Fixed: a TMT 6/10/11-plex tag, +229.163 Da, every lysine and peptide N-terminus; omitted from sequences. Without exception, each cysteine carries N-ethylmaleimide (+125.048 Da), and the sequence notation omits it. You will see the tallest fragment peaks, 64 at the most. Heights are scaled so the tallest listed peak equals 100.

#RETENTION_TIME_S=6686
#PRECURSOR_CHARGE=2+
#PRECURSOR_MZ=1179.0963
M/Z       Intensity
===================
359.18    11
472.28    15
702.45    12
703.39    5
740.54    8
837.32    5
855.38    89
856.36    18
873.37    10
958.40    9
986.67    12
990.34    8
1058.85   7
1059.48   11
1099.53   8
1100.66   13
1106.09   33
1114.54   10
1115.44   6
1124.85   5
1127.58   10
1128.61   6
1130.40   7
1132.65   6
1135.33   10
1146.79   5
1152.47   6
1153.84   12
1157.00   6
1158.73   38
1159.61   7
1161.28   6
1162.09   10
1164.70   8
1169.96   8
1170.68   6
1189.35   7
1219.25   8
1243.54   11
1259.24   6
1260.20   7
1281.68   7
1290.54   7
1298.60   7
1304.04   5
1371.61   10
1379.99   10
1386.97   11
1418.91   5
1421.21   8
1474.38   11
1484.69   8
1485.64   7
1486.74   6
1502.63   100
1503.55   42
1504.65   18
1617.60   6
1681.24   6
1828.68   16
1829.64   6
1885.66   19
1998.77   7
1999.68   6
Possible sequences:
#1 EIGPNDGFLAQLCQLNDR	confident
Elemental formula: C99[13C]4H162N27[15N]O33S
Precursor error: +4.1 ppm
Backbone bonds with an ion: 9 of 17
Organism: Mus musculus
Observed mass: 2356.178 Da
Order not shown by the fragments: P4-N5, G7-F8, L9-A10, C13-R18
Peak annotations:
y6: 873.37
y7: 986.67
y8: 1114.54
y10: 1298.60
y12: 1502.63
y13: 1617.60
y15: 1828.68
y16: 1885.66
y17: 1998.77
b1: 359.18
b2: 472.28
b5: 740.54
b6: 855.38
b8: 1059.48
b10: 1243.54
b11: 1371.61
y10-NH3: 1281.68
b6-H2O: 837.32
precursor-H2O^2: 1169.96
y8+i: 1115.44
y12+i: 1503.55
y15+i: 1829.64
y17+i: 1999.68

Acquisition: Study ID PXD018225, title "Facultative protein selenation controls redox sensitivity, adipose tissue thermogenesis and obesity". The origin of the sample is Mus musculus. Protein digestion was performed with trypsin. Instrument: LTQ Orbitrap Velos (fragmentation by CID). Expect fragment mass errors of up to 0.5 m/z.